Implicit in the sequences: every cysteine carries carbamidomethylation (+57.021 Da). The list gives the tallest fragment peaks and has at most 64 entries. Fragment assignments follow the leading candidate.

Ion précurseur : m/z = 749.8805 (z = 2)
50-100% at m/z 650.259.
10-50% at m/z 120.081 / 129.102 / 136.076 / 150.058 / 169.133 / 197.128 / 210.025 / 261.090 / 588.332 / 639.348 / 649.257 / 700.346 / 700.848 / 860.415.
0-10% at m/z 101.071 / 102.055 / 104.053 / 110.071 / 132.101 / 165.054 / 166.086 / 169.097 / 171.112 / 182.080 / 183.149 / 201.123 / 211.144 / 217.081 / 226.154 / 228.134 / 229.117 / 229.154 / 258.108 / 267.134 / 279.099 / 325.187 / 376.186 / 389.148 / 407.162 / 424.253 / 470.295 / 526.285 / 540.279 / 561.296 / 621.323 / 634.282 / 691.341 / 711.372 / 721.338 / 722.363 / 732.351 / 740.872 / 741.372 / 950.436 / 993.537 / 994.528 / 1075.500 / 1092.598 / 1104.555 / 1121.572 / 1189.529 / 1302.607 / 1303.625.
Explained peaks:
150.058 → y1 +M
279.099 → y2 +E
407.162 → y3 +Q
860.415 → y7
1075.500 → y9 +TN
1189.529 → y10 +N
700.346 → y12 2+ +PL
197.128 → b2 +VP
424.253 → b4 +LN
639.348 → b6 +TN
993.537 → b9 +PKE
1092.598 → b10 +V
261.090 → y2-H2O
389.148 → y3-H2O
691.341 → y12-H2O 2+
169.133 → a2
740.872 → precursor-H2O 2+
741.372 → precursor-NH3 2+
325.187 → internal PLN
540.279 → internal PLNTN
101.071 → imm(Q)
102.055 → imm(E)
104.053 → imm(M)
700.848 → y12 2+ 13C
Best hit: VPLNTNPKEVQEM (0.99)
Molecular formula: C64H107N17O22S; Precursor mass error: -2.2 ppm; Bond coverage: 9 of 12; Precursor neutral mass: 1497.746 Da; Specificity: one end was not made by the enzyme; Order not fixed by the main ion series: T5-N6, P7-E9

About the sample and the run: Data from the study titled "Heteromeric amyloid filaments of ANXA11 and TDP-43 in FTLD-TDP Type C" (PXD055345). Source species: Homo sapiens. Recorded for this sample: material: prefrontal cortex, sarkosyl-insoluble filament extract; clinical group: FTLD-TDP type C; extract: sarkosyl-insoluble, chymotrypsin digest; fraction: 1. Digestion of the proteins employed chymotrypsin. The peptide ions were fragmented by HCD; the mass spectrometer was Q Exactive Plus.